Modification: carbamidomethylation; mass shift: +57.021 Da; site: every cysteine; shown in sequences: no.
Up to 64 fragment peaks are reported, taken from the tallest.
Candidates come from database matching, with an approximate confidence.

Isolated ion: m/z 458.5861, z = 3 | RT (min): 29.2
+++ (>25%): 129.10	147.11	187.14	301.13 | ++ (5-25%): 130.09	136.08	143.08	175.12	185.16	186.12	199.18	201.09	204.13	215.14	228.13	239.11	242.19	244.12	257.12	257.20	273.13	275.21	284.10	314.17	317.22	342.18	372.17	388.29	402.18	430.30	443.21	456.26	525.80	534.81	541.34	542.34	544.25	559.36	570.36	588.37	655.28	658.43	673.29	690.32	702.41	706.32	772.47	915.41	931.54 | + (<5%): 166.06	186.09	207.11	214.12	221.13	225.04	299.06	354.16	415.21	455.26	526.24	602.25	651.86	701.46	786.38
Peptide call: AAYHTEIEALKK
Certainty: confident
PTMs: none; Elemental formula: C62H100N16O19; Precursor error: +1.0 ppm; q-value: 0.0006; Precursor neutral mass: 1372.736 Da
Peak identities:
| m/z | ion |
|---|---|
| 129.10 | y1-H2O |
| 130.09 | y1-NH3 |
| 136.08 | imm(Y) |
| 143.08 | b2 |
| 147.11 | y1 |
| 257.20 | y2-H2O |
| 275.21 | y2 |
| 314.17 | int. IEA |
| 372.17 | int. AYH |
| 388.29 | y3 |
| 402.18 | int. YHT |
| 415.21 | a4 |
| 443.21 | b4 |
| 525.80 | y9-H2O^2+ |
| 526.24 | b5-H2O |
| 534.81 | y9^2+ |
| 544.25 | b5 |
| 570.36 | y5-H2O |
| 588.37 | y5 |
| 651.86 | y11^2+ |
| 655.28 | b6-H2O |
| 673.29 | b6 |
| 701.46 | y6 |
| 786.38 | b7 |
| 915.41 | b8 |
| 931.54 | y8 |

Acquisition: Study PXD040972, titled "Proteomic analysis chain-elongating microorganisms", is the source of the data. Conditions of this sample: organism: Clostridium kluyveri-dominated enrichment culture; material: cell pellet; medium: mineral medium. Peptides were generated by digestion with trypsin. The spectra come from Q Exactive, and fragmentation was by HCD.